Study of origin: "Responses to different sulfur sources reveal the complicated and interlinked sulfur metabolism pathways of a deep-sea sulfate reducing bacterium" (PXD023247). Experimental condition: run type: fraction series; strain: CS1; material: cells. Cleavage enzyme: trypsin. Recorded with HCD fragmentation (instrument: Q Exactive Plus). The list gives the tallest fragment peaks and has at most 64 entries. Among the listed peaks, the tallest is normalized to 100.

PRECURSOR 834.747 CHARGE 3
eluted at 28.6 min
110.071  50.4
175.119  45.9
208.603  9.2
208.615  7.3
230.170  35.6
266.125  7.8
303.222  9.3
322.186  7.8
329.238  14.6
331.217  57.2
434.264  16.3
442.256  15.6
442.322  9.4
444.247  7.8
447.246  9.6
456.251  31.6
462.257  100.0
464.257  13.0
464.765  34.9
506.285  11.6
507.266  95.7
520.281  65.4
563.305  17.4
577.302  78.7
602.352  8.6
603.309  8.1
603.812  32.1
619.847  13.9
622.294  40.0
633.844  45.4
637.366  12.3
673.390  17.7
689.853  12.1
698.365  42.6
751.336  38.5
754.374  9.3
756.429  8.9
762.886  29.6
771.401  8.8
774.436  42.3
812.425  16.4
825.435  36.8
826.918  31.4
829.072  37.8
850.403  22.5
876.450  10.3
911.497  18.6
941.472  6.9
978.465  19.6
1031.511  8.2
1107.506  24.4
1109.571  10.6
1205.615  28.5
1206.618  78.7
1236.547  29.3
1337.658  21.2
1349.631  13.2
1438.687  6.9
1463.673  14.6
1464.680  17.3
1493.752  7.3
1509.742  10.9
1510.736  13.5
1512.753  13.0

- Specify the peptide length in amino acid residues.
  Its length is 19 residues.

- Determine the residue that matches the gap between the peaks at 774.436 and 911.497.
  Taking the difference yields 137.061, in agreement with histidine (H), residue mass 137.059.

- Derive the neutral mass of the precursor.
  2501.219 Da, where the mass equals 3 times (m/z − 1.00728).

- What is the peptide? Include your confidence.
  (+229.16)-VIC(+57.02)ATHQNLEEQVEN(+0.98)GQFR - high, 99%

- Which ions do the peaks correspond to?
  * 110.071 = Imm-H
* 175.119 = y1
* 230.170 = whole tag
* 266.125 = internal HQ
* 322.186 = y2
* 329.238 = b1
* 442.322 = b2
* 447.246 = b6-H2O++
* 456.251 = b6++
* 507.266 = y4
* 520.281 = b7++
* 577.302 = b8++
* 602.352 = b3
* 622.294 = y5
* 633.844 = b9++
* 673.390 = b4
* 689.853 = b10-NH3++
* 698.365 = b10++
* 751.336 = y6
* 754.374 = b11-NH3++
* 756.429 = b5-H2O
* 762.886 = b11++
* 774.436 = b5
* 826.918 = b12++
* 829.072 = parent-NH3+++
* 850.403 = y7
* 876.450 = b13++
* 911.497 = b6
* 978.465 = y8
* 1107.506 = y9
* 1236.547 = y10
* 1349.631 = y11
* 1463.673 = y12
* 1464.680 = y12 M+1

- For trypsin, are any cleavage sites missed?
  None.

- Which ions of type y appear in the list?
  y1, y2, y4, y5, y6, y7, y8, y9, y10, y11 and y12.

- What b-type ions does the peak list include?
  b1, b2, b3, b4, b5, b6, b7, b8, b9, b10, b11, b12 and b13.

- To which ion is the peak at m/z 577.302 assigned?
  The peak at m/z 577.302 is assigned to b8++, which represents the first 8 residues (VICATHQN), charge 2+.